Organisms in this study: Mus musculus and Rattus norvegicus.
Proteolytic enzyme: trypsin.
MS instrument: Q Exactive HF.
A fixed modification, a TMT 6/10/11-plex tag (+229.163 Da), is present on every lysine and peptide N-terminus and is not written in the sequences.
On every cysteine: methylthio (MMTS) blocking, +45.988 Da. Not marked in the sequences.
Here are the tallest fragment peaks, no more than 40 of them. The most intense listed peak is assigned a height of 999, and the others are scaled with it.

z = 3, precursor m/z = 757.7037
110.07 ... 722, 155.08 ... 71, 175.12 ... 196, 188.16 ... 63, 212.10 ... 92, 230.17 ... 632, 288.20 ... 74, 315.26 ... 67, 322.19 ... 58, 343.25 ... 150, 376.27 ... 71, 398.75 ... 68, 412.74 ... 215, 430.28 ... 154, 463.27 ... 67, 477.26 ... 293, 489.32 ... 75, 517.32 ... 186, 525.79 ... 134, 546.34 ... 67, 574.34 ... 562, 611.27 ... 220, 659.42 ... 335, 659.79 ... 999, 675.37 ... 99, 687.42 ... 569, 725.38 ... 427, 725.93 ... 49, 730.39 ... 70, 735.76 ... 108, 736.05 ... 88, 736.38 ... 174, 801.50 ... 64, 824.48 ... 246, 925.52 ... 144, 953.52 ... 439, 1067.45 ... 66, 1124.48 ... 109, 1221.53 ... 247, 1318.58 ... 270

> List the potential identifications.
LSSGLHEPPGGCGEVNSLSR (confidence 0.99)

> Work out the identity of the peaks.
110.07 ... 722 [immonium H], 155.08 ... 71 [int. PG], 175.12 ... 196 [y1], 188.16 ... 63 [?], 212.10 ... 92 [int. PGG], 230.17 ... 632 [tag ion], 288.20 ... 74 [?], 315.26 ... 67 [a1], 322.19 ... 58 [?], 343.25 ... 150 [b1], 376.27 ... 71 [?], 398.75 ... 68 [?], 412.74 ... 215 [b6^2], 430.28 ... 154 [b2], 463.27 ... 67 [?], 477.26 ... 293 [b7^2], 489.32 ... 75 [a3], 517.32 ... 186 [b3], 525.79 ... 134 [b8^2], 546.34 ... 67 [a4], 574.34 ... 562 [b4], 611.27 ... 220 [y12^2], 659.42 ... 335 [a5], 659.79 ... 999 [y13^2], 675.37 ... 99 [y6], 687.42 ... 569 [b5], 725.38 ... 427 [?], 725.93 ... 49 [?], 730.39 ... 70 [?], 735.76 ... 108 [?], 736.05 ... 88 [?], 736.38 ... 174 [?], 801.50 ... 64 [?], 824.48 ... 246 [b6], 925.52 ... 144 [a7], 953.52 ... 439 [b7], 1067.45 ... 66 [y10], 1124.48 ... 109 [y11], 1221.53 ... 247 [y12], 1318.58 ... 270 [y13]

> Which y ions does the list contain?
y1, y6, y10, y11, y12 and y13.

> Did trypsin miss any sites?
It has none.

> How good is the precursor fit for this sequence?
The error is -4.1 ppm relative to the theoretical m/z of 757.7068.

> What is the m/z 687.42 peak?
The ion b5 gives the peak at m/z 687.42; it corresponds to the first 5 residues (LSSGL), charge 1+.